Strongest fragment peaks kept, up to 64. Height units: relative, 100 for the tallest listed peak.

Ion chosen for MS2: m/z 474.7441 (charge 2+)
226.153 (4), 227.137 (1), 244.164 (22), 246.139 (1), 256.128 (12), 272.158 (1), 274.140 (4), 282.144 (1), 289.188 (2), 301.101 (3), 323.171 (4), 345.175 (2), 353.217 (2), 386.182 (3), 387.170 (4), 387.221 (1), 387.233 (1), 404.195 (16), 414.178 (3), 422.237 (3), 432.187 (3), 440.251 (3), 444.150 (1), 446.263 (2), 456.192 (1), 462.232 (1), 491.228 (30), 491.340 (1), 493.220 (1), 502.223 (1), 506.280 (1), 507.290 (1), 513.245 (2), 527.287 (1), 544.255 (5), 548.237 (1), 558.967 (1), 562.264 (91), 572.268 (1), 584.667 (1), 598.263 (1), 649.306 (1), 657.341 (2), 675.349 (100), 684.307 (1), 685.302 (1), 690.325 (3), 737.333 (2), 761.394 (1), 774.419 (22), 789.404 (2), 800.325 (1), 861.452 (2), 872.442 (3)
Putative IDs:
1. SSVLASC(cam)PK - 99%
Calculated mass: 947.4746 Da
Share of listed intensity explained: 85%
Backbone bonds with an ion: 7 of 8
From protein: Transcription factor A, mitochondrial (TFAM, Q00059)
Location: 43-51
Cleavage: one end was not made by the enzyme
Stretches of unproven order: P8-K9
Peak annotations:
m/z 244.164: y2
m/z 404.195: y3
m/z 491.228: y4
m/z 562.264: y5
m/z 675.349: y6
m/z 774.419: y7
m/z 861.452: y8
m/z 274.140: b3
m/z 387.221: b4
m/z 226.153: y2-H2O
m/z 227.137: y2-NH3
m/z 386.182: y3-H2O
m/z 387.170: y3-NH3
m/z 544.255: y5-H2O
m/z 657.341: y6-H2O
m/z 256.128: b3-H2O
m/z 440.251: b5-H2O
m/z 527.287: b6-H2O
m/z 272.158: int. LAS
m/z 432.187: int. LASC(cam)

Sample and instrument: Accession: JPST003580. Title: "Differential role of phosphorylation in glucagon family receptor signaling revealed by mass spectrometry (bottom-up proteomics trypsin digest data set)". Species of origin: Homo sapiens. The sample: strain: FreeStyle 293-F; material: cells; treatment: biotinylated GCGR antagonist; dose: 1 µM; time: 10 min. Digestion: trypsin.